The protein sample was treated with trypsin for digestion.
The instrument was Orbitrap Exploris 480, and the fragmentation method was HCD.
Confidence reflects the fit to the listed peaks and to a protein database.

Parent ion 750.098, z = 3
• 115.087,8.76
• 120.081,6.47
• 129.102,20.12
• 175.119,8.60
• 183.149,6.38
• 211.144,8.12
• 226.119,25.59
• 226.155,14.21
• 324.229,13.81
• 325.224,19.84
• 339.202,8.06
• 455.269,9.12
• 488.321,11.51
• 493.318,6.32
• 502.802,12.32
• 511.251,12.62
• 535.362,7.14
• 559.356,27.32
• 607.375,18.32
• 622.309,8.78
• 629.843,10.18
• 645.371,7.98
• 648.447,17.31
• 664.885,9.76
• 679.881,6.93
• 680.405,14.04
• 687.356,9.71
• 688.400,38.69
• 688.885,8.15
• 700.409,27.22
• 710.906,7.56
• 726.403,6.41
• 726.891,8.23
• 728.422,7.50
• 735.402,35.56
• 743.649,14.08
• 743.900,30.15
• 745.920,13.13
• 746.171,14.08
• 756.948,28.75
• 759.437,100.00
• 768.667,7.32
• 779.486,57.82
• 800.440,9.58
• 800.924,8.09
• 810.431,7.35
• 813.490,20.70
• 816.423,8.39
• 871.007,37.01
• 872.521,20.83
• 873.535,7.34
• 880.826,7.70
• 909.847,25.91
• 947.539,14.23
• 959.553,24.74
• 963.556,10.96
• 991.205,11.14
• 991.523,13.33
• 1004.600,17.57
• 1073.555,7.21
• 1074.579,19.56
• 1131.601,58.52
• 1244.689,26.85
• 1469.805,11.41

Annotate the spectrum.
| m/z | ion |
|---|---|
| 175.119 | y1 +R |
| 488.321 | y4 +TVL |
| 559.356 | y5 +A |
| 688.400 | y6 +E |
| 759.437 | y7 +A |
| 872.521 | y8 +I |
| 959.553 | y9 +S |
| 1074.579 | y10 +D |
| 1131.601 | y11 +G |
| 1244.689 | y12 +L |
| 1469.805 | y14 +PQ |
| 735.402 | y14^2 |
| 800.924 | y15^2 +M |
| 226.155 | b2 +PK |
| 325.224 | b3 +V |
| 535.362 | b5 +PI |
| 648.447 | b6 +L |
| 779.486 | b7 +M |
| 1004.600 | b9 +PQ |
| 502.802 | b9^2 |
| 645.371 | b12^2 +LGD |
| 688.885 | b13^2 +S |
| 726.403 | y14-H2O^2 |
| 726.891 | y14-NH3^2 |
| 679.881 | b13-H2O^2 |
| 183.149 | int PI-CO |
| 211.144 | int PI |
| 226.119 | int PQ |
| 324.229 | int PIL |
| 339.202 | int PQL |
| 455.269 | int PILM |
| 511.251 | int PQLGD |

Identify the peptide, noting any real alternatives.
PKVPILMPQLGDSIAEATVLR - 99%